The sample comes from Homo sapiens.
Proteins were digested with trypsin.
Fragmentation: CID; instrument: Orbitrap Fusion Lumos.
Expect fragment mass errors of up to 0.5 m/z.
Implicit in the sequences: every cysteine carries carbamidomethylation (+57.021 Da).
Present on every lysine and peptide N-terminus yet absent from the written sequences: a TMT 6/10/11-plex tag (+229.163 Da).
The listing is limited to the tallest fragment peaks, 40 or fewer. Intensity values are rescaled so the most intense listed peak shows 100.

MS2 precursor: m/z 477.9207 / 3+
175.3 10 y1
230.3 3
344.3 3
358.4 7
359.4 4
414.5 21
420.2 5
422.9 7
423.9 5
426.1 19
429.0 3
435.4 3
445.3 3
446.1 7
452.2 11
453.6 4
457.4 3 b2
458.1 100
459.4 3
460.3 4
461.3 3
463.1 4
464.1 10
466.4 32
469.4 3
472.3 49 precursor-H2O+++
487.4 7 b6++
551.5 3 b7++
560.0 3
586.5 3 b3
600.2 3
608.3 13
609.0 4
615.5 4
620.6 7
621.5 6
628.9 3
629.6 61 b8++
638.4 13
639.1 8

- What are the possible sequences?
  AREEEEQRR
Probability: 0.99

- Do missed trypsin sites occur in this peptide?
  The number of missed sites is 2: after R2 and R8.

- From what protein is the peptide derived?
  Nexilin (NEXN, Q0ZGT2), residues 523 to 531.

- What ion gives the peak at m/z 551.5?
  That peak, m/z 551.5, is b7++: the first 7 residues (AREEEEQ), charge 2+.

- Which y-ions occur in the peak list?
  y1.